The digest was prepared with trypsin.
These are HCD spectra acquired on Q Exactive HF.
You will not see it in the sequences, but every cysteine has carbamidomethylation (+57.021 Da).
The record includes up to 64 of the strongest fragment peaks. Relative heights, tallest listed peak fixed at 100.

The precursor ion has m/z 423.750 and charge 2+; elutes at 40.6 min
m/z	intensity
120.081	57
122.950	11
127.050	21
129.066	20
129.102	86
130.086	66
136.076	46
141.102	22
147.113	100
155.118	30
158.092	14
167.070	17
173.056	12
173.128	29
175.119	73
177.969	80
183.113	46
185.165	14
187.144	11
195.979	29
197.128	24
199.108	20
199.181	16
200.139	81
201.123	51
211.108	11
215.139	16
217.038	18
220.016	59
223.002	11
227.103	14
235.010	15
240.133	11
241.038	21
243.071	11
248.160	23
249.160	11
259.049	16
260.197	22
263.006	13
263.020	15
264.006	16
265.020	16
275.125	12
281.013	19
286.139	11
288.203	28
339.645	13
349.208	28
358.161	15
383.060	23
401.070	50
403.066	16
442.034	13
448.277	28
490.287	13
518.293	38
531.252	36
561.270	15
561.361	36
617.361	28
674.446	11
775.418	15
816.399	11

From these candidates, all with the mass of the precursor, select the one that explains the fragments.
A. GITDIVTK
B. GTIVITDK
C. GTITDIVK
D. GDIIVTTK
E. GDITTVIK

Option: D; peptide: GDIIVTTK. Totals of matched b and y ions: 2 for A, 1 for B, 1 for C, 8 for D and 6 for E.

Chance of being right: 0.99
Peak annotations: 129.102 (y1-H2O) | 130.086 (y1-NH3) | 147.113 (y1) | 173.056 (b2) | 248.160 (y2) | 286.139 (b3) | 349.208 (y3) | 448.277 (y4) | 561.361 (y5) | 674.446 (y6)